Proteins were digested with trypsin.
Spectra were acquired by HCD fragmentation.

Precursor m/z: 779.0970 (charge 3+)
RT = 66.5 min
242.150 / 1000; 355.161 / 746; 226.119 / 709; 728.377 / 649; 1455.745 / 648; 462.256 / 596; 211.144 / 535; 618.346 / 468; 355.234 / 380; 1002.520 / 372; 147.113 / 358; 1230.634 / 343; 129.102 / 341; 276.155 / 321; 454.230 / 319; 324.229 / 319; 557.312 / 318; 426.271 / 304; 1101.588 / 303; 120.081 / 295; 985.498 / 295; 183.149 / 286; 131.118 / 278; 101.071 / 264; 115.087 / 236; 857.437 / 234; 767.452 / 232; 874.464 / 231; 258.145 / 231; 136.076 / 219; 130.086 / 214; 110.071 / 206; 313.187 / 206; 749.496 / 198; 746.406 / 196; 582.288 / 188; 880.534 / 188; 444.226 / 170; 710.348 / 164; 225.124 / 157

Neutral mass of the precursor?
Multiplying (m/z − 1.00728) by 3 gives a neutral mass of 2334.269 Da.

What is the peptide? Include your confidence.
1. LQLAMPLLPQEVQQQGVSVEK - confident

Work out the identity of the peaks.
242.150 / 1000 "b2"; 355.161 / 746 "internal PQE"; 226.119 / 709 "internal PQ"; 728.377 / 649 "y13 2+"; 1455.745 / 648 "y13"; 462.256 / 596 "y4"; 211.144 / 535 "internal PL"; 618.346 / 468 "y6"; 355.234 / 380 "b3"; 1002.520 / 372 "y9"; 147.113 / 358 "y1"; 1230.634 / 343 "y11"; 129.102 / 341 "y1-H2O"; 276.155 / 321 "y2"; 454.230 / 319 "internal PQEV"; 324.229 / 319 "internal PLL"; 557.312 / 318 "b5"; 426.271 / 304 "b4"; 1101.588 / 303 "y10"; 120.081 / 295 "?"; 985.498 / 295 "y9-NH3"; 183.149 / 286 "internal PL-CO"; 131.118 / 278 "?"; 101.071 / 264 "Imm-Q"; 115.087 / 236 "?"; 857.437 / 234 "y8-NH3"; 767.452 / 232 "b7"; 874.464 / 231 "y8"; 258.145 / 231 "y2-H2O"; 136.076 / 219 "?"; 130.086 / 214 "y1-NH3"; 110.071 / 206 "?"; 313.187 / 206 "internal QLA"; 749.496 / 198 "?"; 746.406 / 196 "y7"; 582.288 / 188 "internal PQEVQ"; 880.534 / 188 "b8"; 444.226 / 170 "internal QLAM"; 710.348 / 164 "internal PQEVQQ"; 225.124 / 157 "b2-NH3"

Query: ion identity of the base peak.
Assignment for m/z 242.150: b2, i.e. the first 2 residues (LQ), charge 1+.